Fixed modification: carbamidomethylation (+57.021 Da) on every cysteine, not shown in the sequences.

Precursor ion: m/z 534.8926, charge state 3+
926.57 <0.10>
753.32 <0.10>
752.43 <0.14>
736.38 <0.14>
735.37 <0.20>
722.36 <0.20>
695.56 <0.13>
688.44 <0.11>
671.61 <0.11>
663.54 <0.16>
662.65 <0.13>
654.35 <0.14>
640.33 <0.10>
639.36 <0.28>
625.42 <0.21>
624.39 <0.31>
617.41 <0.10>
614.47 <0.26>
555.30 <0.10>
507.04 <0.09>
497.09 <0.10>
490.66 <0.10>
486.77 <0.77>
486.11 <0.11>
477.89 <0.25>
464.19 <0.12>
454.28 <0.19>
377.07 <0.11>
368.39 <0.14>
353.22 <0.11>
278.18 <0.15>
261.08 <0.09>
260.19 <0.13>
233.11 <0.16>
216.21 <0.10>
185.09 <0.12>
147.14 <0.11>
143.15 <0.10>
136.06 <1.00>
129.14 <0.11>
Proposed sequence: YNTDCVQGLTHS[Phospho]K
Confidence in the match: 0.85
Next best: YNTDCVQGLT[Phospho]HSK, 0.15
The fragments leave the site open.
Molecular formula: C63H100N19O26PS
Theoretical neutral mass: 1601.6545 Da
Explained intensity: 48%
Protein: Sodium/potassium-transporting ATPase subunit alpha-3 (ATP1A3, P13637)
Protein positions: 45-57
Observed mass: 1601.656 Da
Marked peaks for the first candidate: 136.06 (immonium Y); 624.39 (y6-98); 614.47 (y11-98^2); 722.36 (y6); 454.28 (y4-98); 663.54 (y11^2); 278.18 (b2); 368.39 (b6-18^2); 654.35 (b5); 752.43 (y7-98); 260.19 (b2-18); 671.61 (y12-98^2); 147.14 (y1); 129.14 (y1-18); 377.07 (b6^2 or y7-98^2); 216.21 (y2-98); 555.30 (y9^2)

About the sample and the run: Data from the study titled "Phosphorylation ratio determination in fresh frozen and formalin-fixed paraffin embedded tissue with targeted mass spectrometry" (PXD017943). Organism: Homo sapiens. Sample conditions: material: fresh frozen brain tissue; clinical group: normal brain. Note that the instrument was Orbitrap Fusion Lumos. The fragment scans are low resolution (about ±0.5 m/z).